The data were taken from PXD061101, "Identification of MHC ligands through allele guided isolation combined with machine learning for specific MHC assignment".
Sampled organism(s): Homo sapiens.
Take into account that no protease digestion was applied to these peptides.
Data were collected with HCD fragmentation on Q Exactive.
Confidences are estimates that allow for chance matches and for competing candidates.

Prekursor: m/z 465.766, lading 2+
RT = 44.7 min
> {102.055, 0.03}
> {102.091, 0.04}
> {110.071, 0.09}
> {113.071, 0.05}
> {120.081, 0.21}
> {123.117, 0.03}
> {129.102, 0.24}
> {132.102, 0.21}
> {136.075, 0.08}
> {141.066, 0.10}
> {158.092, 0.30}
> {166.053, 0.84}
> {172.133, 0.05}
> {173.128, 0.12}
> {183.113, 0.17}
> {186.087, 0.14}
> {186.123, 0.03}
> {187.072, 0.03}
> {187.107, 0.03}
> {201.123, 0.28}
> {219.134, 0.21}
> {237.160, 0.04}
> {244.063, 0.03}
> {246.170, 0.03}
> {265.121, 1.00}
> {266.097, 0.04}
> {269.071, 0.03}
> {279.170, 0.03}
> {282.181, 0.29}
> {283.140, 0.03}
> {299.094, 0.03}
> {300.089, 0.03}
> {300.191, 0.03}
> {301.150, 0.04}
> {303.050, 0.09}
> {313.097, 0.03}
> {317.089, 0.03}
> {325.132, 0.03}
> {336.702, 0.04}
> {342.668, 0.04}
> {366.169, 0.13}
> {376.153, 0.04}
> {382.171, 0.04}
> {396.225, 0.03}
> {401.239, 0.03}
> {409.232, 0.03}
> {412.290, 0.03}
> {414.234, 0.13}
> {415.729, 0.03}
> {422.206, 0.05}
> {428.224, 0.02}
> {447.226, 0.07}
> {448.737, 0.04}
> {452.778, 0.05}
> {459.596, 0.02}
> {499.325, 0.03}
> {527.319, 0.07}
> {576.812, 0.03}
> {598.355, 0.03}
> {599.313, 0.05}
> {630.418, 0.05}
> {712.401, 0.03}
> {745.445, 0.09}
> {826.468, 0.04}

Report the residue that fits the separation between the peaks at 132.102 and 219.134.
Observed 87.032, residue mass 87.032, matched to serine (S).

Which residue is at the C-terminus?
That is leucine or isoleucine (L/I).

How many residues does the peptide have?
9 residues long.

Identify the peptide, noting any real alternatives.
NADGKIISL (0.99)

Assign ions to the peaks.
m/z 132.102: y1
m/z 158.092: a2
m/z 186.087: b2
m/z 201.123: y2-H2O
m/z 219.134: y2
m/z 301.150: int. DGK
m/z 412.290: int. GKII
m/z 414.234: int. DGKI
m/z 599.313: b6
m/z 630.418: y6
m/z 712.401: b7
m/z 745.445: y7

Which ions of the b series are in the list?
b2, b6 and b7.

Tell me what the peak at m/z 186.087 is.
m/z: 186.087 | Ion: b2 | Description: the first 2 residues (NA), charge 1+

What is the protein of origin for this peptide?
Bifunctional glutamate/proline--tRNA ligase (EPRS1, P07814), residues 582 to 590.